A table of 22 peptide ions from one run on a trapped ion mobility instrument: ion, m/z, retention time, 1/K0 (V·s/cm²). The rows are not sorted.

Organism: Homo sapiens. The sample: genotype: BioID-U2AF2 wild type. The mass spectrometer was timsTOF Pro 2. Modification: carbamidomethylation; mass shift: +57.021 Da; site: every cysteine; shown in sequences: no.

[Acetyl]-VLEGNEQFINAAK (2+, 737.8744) RT 70.7 min; 1/K0 = 1.018
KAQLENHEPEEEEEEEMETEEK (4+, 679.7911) RT 40.8 min; 1/K0 = 0.952
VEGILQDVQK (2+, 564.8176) RT 53.5 min; 1/K0 = 0.930
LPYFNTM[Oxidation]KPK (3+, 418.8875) RT 43.2 min; 1/K0 = 0.791
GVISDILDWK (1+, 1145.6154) RT 87.9 min; 1/K0 = 1.415
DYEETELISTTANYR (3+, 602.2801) RT 68.0 min; 1/K0 = 0.925
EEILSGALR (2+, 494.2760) RT 55.2 min; 1/K0 = 0.871
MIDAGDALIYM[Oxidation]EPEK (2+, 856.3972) RT 68.0 min; 1/K0 = 1.085
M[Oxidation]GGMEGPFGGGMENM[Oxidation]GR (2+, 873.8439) RT 54.1 min; 1/K0 = 1.090
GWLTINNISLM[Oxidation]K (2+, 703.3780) RT 79.1 min; 1/K0 = 1.013
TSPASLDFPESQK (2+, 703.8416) RT 54.3 min; 1/K0 = 1.000
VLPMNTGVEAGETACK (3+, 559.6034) RT 52.6 min; 1/K0 = 0.882
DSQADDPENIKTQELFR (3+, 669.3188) RT 59.8 min; 1/K0 = 0.885
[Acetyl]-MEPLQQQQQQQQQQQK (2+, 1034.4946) RT 50.6 min; 1/K0 = 1.243
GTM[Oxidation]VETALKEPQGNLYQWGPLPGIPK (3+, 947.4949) RT 83.3 min; 1/K0 = 1.039
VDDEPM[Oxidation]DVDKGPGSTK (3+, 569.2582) RT 28.9 min; 1/K0 = 0.858
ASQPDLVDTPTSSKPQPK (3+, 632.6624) RT 38.3 min; 1/K0 = 0.935
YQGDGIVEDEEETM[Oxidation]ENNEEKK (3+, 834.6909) RT 42.7 min; 1/K0 = 1.018
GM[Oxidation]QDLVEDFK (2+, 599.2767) RT 56.4 min; 1/K0 = 0.931
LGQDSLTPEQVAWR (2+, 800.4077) RT 66.0 min; 1/K0 = 1.068
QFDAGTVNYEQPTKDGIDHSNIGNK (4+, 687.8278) RT 52.6 min; 1/K0 = 0.962
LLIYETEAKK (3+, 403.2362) RT 41.5 min; 1/K0 = 0.743